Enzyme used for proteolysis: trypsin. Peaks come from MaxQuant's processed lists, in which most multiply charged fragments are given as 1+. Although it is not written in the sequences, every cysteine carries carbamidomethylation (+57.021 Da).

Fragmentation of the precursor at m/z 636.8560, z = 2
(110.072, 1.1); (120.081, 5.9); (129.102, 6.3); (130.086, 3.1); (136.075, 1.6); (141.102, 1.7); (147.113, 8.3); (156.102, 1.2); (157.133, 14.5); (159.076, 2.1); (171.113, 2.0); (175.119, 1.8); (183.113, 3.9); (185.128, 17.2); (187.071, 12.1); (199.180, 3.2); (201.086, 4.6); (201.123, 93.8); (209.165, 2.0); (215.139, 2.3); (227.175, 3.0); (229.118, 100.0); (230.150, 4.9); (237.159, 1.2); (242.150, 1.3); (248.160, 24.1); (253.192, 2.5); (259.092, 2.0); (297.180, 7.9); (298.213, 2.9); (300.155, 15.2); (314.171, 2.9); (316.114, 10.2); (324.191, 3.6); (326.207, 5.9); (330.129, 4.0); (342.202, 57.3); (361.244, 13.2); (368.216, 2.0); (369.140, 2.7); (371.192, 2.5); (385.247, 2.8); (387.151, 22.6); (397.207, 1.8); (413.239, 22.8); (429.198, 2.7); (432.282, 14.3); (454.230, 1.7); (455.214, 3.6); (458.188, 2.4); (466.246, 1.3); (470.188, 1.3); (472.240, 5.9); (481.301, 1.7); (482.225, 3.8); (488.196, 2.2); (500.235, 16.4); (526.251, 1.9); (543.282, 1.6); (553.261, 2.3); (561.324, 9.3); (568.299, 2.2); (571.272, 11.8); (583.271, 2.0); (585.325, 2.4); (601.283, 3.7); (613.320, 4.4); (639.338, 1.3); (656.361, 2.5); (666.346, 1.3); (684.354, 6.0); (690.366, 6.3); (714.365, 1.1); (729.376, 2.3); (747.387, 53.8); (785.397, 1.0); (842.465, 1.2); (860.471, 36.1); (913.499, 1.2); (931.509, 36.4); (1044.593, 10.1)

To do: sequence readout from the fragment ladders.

Precursor record: m/z 636.8560 | charge 2+ | neutral mass 1271.697 Da.

y series | from C-terminus | start H2O + H+ (19.018):
y1 147.113: +128.095 = K
y2 248.160: +101.047 = T
y3 361.244: +113.084 = L/I
y4 432.282: +71.038 = A
y5 561.324: +129.042 = E
y6 690.366: +129.042 = E
y7 747.387: +57.021 = G
y8 860.471: +113.084 = L/I
y9 931.509: +71.038 = A
y10 1044.593: +113.084 = L/I
The gap from the last y ion to the whole peptide (MH+) is 228.11, which corresponds to perhaps D + L/I, or E + V, or M + P (order unknown)

b ladder, read from the N-terminal end, beginning with a proton (1.007):
b2 229.118: +228.111 = perhaps D + L/I, or E + V, or M + P (order unknown)
b3 342.202: +113.084 = L/I
b4 413.239: +71.037 = A

Partial sequence: [228.111 Da]LALGEEALTK. L = Leu or Ile.

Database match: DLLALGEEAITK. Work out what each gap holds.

228.111: DL, 228.111 by calculation
The whole peptide comes to 1271.697 Da, against 1271.697 measured.

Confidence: 0.99
Fragment annotation: [(129.102, "y1-18"), (130.086, "y1-17"), (147.113, "y1"), (157.133, "int. LA-28"), (159.076, "int. GE-28"), (171.113, "int. LG"), (185.128, "int. LA"), (187.071, "int. GE"), (199.180, "int. LL-28"), (201.086, "int. EA"), (201.123, "a2"), (215.139, "int. IT"), (227.175, "int. LL"), (229.118, "b2"), (230.150, "y2-18"), (242.150, "int. ALG"), (248.160, "y2"), (259.092, "int. EE"), (298.213, "int. LLA"), (300.155, "int. LGE"), (314.171, "int. EAI"), (316.114, "int. GEE"), (324.191, "b3-18"), (330.129, "int. EEA"), (342.202, "b3"), (361.244, "y3"), (371.192, "int. ALGE"), (385.247, "a4"), (387.151, "int. GEEA"), (413.239, "b4"), (429.198, "int. LGEE"), (432.282, "y4"), (561.324, "y5"), (690.366, "y6"), (729.376, "y7-18"), (747.387, "y7"), (842.465, "y8-18"), (860.471, "y8"), (913.499, "y9-18"), (931.509, "y9"), (1044.593, "y10")]